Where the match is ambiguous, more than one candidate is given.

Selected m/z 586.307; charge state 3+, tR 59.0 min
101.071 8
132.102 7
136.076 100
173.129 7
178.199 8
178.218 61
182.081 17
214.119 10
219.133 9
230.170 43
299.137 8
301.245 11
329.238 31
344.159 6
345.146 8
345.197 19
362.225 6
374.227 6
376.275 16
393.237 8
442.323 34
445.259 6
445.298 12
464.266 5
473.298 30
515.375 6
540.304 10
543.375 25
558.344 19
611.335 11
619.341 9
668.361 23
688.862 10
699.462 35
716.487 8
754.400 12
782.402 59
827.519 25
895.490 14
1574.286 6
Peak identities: y1 132.102 | Y immonium 136.076 | y2 219.133 | tag ion 230.170 | b1 393.237 | b2 540.304 | b3 611.335 | b4 668.361 | b5 782.402 | b6 895.490
Peptide matches:
#1 (tmt)-YFAGNLASGGAAGATSL - 99%
Theoretical neutral mass: 1755.8995 Da
Explained intensity: 38%
Backbone bonds with an ion: 8 of 16
Neutral mass: 1755.899 Da
Specificity: one end was not made by the enzyme
Order taken from the database: A7-T15

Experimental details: Source species: Mus musculus. Sample conditions: run type: fraction series; material: tibialis anterior muscle. The digesting enzyme was trypsin. The measurements used LTQ Orbitrap Elite as the mass spectrometer and HCD for fragmentation.